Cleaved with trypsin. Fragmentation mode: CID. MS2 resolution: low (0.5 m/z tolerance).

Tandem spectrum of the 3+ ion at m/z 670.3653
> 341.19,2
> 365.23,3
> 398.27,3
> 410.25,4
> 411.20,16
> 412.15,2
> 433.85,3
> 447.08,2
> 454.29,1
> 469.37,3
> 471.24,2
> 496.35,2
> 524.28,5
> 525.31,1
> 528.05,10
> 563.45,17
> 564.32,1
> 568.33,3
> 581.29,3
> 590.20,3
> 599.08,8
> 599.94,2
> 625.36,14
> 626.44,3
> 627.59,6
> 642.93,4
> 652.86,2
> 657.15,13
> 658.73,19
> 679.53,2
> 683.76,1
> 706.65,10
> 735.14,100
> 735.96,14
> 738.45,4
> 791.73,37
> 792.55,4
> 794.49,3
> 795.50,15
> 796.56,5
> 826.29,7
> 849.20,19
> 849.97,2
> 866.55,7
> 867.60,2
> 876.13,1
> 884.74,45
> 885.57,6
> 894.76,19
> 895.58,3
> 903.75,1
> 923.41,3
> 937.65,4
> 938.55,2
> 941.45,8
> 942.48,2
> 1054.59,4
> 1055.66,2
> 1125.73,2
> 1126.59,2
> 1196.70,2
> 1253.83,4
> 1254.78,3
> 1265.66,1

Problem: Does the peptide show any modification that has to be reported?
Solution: No modifications to list.

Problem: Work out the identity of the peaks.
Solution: y3 +HGK (341.19), y5 +NI (568.33), y6 +G (625.36), y7 +I (738.45), y8 +G (795.50), y9 +A (866.55), y9++ (433.85), y10 +A (937.65), y10++ (469.37), y13++ +DFL (657.15), y14++ +V (706.65), y15++ +G (735.14), y16++ +L (791.73), y17++ +D (849.20), y18++ +A (884.74), b4-H2O (410.25), b4-NH3 (411.20), b5-NH3 (524.28), b6-NH3 (581.29), b8-H2O (794.49), b10-H2O (1054.59), b11-H2O (1125.73), b11-H2O++ (563.45), b18-H2O++ (894.76), b10-H2O++ or y16+++ (528.05), b9-H2O or y19++ (941.45), b4-NH3 M+1 (412.15), b5-NH3 M+1 (525.31), y6 M+1 (626.44), y8 M+1 (796.56), y9 M+1 (867.60), y10 M+1 (938.55), b10-H2O M+1 (1055.66)

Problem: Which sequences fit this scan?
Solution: QIADLGVDFLAAGIGNIHGK [99%]